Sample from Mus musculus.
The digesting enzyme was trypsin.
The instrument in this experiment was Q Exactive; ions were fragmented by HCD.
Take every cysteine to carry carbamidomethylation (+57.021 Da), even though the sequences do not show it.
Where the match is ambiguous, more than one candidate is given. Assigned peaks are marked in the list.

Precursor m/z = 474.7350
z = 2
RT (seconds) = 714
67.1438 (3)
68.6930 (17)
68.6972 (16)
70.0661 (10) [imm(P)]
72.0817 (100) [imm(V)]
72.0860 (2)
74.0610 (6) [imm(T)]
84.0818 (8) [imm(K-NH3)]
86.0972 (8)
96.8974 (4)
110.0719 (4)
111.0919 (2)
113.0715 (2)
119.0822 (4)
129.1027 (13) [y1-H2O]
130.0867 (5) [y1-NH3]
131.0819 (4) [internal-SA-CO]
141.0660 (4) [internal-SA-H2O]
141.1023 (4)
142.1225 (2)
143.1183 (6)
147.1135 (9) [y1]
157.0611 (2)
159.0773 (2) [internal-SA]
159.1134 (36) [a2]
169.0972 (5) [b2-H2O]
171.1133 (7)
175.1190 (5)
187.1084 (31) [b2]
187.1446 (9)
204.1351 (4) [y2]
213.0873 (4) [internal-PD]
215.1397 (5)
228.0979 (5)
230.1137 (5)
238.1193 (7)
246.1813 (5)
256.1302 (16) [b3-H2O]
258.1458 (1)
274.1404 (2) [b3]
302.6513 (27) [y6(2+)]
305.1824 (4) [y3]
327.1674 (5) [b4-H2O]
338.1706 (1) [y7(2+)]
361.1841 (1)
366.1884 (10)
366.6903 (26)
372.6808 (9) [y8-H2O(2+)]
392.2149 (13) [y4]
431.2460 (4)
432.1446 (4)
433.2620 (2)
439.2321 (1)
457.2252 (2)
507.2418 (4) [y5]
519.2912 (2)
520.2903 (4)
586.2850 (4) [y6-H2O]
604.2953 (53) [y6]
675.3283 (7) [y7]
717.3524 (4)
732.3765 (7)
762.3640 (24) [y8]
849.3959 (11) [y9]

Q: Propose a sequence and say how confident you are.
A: VSSAPDSTGK
Estimated probability: 0.99

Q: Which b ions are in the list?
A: b2 and b3.